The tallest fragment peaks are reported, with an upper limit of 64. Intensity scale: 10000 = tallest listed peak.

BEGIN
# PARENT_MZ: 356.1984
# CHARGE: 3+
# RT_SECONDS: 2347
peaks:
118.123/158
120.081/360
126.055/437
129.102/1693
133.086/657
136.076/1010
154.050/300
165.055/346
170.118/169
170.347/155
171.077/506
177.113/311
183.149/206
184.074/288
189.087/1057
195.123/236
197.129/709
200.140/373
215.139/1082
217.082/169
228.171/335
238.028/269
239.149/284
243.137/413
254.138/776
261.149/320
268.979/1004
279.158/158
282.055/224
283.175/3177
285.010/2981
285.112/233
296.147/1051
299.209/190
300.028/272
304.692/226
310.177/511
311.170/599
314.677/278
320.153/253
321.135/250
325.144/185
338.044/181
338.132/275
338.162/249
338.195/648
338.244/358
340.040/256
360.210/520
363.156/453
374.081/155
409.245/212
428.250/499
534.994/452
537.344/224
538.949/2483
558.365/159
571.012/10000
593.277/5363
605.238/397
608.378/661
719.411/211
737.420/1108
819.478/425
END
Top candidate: SEIEAKVKY - strong
PTMs: none
Theoretical neutral mass: 1065.5706 Da
Error: +2.6 ppm
Explained intensity: 12%
Backbone bonds with an ion: 6 of 8
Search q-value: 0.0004
Protein's organism: Homo sapiens
Neutral mass: 1065.573 Da
Stretches of unproven order: S1-E2, K8-Y9
Explained peaks: 310.177 = y2 | 409.245 = y3 | 537.344 = y4 | 608.378 = y5 | 304.692 = y5²⁺ | 737.420 = y6 | 217.082 = b2 | 719.411 = y6-H2O | 360.210 = y6-H2O²⁺ | 189.087 = a2 | 136.076 = immonium Y

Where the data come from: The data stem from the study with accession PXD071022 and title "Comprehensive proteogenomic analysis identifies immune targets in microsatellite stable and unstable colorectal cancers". organism=Homo sapiens. There was no protease digestion in this experiment. Spectra were acquired on Orbitrap Ascend.